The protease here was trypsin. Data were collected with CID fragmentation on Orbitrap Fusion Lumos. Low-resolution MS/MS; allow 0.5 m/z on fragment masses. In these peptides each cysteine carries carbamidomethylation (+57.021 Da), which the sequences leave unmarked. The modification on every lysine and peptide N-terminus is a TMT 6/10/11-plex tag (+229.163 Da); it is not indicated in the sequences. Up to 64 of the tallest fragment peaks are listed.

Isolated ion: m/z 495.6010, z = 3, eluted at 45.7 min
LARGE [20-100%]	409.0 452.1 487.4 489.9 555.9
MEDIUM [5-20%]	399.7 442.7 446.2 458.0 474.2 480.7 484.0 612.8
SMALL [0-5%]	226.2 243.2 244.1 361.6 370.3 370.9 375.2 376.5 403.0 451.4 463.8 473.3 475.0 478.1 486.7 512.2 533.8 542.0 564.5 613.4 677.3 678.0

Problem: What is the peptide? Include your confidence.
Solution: RQPQPHHNEL [0.99]

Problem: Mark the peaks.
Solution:
m/z 512.2: y4
m/z 487.4: b6 2+
m/z 555.9: b7 2+
m/z 612.8: b8 2+
m/z 409.0: b8 3+
m/z 452.1: b9 3+
m/z 489.9: parent-H2O 3+

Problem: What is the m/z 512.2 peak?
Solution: The m/z 512.2 peak is y4, meaning the last 4 residues (HNEL), charge 1+.